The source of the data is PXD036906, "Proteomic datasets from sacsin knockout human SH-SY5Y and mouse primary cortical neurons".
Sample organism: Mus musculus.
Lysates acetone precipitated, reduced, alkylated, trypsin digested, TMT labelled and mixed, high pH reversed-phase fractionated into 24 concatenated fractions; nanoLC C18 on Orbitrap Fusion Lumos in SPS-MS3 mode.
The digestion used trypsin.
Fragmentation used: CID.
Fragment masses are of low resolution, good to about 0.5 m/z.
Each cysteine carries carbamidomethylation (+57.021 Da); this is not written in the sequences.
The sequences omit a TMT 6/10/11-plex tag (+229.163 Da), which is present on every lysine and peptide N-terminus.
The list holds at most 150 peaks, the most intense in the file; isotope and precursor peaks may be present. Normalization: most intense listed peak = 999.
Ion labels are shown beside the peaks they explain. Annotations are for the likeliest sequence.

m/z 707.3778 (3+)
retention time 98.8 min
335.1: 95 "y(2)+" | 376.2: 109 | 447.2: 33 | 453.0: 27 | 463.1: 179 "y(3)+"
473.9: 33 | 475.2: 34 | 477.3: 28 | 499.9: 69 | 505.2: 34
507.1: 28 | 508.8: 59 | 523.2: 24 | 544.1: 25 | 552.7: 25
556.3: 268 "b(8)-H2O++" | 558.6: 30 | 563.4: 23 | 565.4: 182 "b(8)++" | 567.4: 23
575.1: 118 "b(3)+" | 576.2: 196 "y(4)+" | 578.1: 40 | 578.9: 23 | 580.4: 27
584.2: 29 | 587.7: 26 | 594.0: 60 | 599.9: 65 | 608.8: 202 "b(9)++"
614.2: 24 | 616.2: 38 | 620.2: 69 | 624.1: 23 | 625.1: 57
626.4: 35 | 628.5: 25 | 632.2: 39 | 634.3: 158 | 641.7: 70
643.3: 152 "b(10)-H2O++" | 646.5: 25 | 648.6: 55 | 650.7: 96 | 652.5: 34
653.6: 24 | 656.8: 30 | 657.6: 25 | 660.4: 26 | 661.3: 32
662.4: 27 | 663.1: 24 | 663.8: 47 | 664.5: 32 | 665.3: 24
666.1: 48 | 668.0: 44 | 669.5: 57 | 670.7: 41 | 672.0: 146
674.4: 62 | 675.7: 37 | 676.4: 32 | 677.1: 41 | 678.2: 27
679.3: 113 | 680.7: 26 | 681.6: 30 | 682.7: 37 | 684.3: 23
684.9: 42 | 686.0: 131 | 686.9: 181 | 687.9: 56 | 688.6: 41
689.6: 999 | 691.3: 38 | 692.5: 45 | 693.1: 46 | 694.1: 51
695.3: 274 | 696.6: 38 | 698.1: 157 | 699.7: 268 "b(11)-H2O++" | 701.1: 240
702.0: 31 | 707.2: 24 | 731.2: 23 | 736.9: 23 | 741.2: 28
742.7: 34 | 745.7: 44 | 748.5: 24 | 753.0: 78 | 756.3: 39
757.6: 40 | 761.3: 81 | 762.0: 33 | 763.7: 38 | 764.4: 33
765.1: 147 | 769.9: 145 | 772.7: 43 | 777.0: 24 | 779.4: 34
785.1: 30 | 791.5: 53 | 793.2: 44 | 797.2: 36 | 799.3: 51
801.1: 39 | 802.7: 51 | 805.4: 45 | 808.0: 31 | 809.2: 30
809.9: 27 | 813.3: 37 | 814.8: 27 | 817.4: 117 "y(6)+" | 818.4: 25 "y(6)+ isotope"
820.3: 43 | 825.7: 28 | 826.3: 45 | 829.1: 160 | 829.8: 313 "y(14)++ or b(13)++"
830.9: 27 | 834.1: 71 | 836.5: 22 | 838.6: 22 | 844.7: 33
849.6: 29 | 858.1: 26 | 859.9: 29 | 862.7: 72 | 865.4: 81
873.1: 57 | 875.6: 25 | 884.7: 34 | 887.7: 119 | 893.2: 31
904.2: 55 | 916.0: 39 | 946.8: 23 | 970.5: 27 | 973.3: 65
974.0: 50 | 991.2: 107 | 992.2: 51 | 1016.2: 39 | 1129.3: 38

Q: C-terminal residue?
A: Arginine, symbol R.

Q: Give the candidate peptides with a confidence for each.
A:
#1 MTLPWGTLSSLQLQCR (confident)

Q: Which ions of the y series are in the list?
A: y2, y3, y4 and y6.

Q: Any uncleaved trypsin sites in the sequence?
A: None.

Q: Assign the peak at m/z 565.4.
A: The peak at m/z 565.4 is b(8)++: the first 8 residues (MTLPWGTL), charge 2+.

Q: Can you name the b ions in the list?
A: b3, b8 and b9.